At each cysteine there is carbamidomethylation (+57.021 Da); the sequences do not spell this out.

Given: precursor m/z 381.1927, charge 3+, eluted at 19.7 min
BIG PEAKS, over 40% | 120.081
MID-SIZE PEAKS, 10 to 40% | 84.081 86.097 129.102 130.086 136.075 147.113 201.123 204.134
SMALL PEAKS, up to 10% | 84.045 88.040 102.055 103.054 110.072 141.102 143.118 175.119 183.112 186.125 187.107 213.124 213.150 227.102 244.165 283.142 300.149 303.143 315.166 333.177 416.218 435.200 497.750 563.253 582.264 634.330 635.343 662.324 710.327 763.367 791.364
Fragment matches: 147.113 (y1), 204.134 (y2), 333.177 (y3), 416.218 (y7++), 497.750 (y8++), 582.264 (b4), 710.327 (b5), 129.102 (y1-H2O), 130.086 (y1-NH3), 186.125 (y2-H2O), 187.107 (y2-NH3), 315.166 (y3-H2O), 283.142 (a2), 435.200 (internal YRD), 563.253 (internal YRDQ), 84.045 (immonium E-H2O), 84.081 (immonium K-NH3), 88.040 (immonium D), 102.055 (immonium E), 120.081 (immonium F), 136.075 (immonium Y)
What it could be: {"FYRDQVEGK": 0.99}
PTMs: none; Elemental formula: C51H76N14O16; Calculated mass: 1140.5564 Da; Matched intensity: 75%; Cleavages seen: 7 of 8; Species: Dreissena polymorpha

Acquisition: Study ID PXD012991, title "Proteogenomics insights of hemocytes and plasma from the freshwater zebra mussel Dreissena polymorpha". The biological material was derived from Dreissena polymorpha. Cleavage enzyme: trypsin. Recorded on Q Exactive.